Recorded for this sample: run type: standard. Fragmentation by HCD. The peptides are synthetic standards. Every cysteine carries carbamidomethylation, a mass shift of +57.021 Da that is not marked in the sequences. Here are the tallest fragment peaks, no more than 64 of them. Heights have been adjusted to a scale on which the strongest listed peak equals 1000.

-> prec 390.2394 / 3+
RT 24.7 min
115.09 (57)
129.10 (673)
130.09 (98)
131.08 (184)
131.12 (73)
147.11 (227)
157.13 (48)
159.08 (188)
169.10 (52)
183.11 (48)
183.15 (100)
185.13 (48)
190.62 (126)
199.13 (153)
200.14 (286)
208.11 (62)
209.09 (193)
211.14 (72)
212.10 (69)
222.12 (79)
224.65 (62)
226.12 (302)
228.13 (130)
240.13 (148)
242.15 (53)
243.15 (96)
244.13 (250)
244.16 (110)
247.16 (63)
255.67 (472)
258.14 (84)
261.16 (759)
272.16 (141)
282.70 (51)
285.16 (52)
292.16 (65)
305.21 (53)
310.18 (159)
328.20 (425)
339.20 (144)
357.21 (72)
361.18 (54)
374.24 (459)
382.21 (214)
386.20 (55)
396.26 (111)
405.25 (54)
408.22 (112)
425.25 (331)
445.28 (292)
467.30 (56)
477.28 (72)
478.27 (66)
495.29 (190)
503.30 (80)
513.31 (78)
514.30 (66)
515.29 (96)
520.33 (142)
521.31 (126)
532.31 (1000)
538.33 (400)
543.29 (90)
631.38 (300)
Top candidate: AKQPLVSALNK
Confidence: 0.99
Molecular formula: C52H93N15O15; Theoretical neutral mass: 1167.6976 Da; Error: -1.0 ppm; Bond coverage: 9 of 10; Measured neutral mass: 1167.696 Da; Stretches of unproven order: A1-K2
Ions assigned:
115.09 (57) = unknown
129.10 (673) = y1-H2O
130.09 (98) = y1-NH3
131.08 (184) = y2++
131.12 (73) = unknown
147.11 (227) = y1
157.13 (48) = internal AL-CO
159.08 (188) = internal SA
169.10 (52) = unknown
183.11 (48) = b2-NH3
183.15 (100) = internal PL-CO
185.13 (48) = internal AL
190.62 (126) = unknown
199.13 (153) = unknown
200.14 (286) = b2
208.11 (62) = unknown
209.09 (193) = unknown
211.14 (72) = internal PL
212.10 (69) = unknown
222.12 (79) = unknown
224.65 (62) = unknown
226.12 (302) = internal QP
228.13 (130) = internal LN
240.13 (148) = unknown
242.15 (53) = unknown
243.15 (96) = y2-H2O
244.13 (250) = y2-NH3
244.16 (110) = unknown
247.16 (63) = unknown
255.67 (472) = unknown
258.14 (84) = y5-NH3++
261.16 (759) = y2
272.16 (141) = internal SAL
282.70 (51) = unknown
285.16 (52) = unknown
292.16 (65) = unknown
305.21 (53) = unknown
310.18 (159) = b3-H2O
328.20 (425) = b3
339.20 (144) = internal QPL
357.21 (72) = y3-NH3
361.18 (54) = unknown
374.24 (459) = y3
382.21 (214) = unknown
386.20 (55) = internal SALN
396.26 (111) = unknown
405.25 (54) = unknown
408.22 (112) = b4-NH3
425.25 (331) = b4
445.28 (292) = y4
467.30 (56) = internal KQPL
477.28 (72) = unknown
478.27 (66) = unknown
495.29 (190) = unknown
503.30 (80) = unknown
513.31 (78) = unknown
514.30 (66) = unknown
515.29 (96) = y5-NH3
520.33 (142) = b5-H2O
521.31 (126) = b5-NH3
532.31 (1000) = y5
538.33 (400) = b5
543.29 (90) = unknown
631.38 (300) = y6